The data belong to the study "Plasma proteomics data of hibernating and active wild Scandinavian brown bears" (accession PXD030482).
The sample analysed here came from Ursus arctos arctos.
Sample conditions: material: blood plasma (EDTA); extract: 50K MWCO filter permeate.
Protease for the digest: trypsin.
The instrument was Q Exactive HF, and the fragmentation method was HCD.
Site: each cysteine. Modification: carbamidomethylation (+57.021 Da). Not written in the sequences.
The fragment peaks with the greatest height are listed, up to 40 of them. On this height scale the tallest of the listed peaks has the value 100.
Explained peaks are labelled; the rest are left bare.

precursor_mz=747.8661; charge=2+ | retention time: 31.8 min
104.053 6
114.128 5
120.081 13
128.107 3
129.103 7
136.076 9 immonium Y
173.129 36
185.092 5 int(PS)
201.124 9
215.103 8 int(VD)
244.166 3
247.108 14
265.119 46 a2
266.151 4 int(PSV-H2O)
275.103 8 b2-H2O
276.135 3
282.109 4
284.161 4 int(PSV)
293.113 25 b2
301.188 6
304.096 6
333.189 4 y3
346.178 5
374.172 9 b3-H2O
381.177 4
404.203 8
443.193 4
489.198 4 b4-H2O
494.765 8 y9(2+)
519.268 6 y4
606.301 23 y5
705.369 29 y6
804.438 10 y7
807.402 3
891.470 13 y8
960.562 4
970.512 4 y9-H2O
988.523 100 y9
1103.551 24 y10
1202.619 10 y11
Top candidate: EYVDPSVVSWTGR
Estimated confidence: near certain, 99%
Other contenders: n/a
Formula: C67H99N17O22
Calculated monoisotopic mass: 1493.7151 Da
Mass error: +1.7 ppm
Explained intensity: 71%
Bond coverage: 9 of 12
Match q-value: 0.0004
Measured neutral mass: 1493.718 Da
Order taken from the database: E1-Y2, T11-R13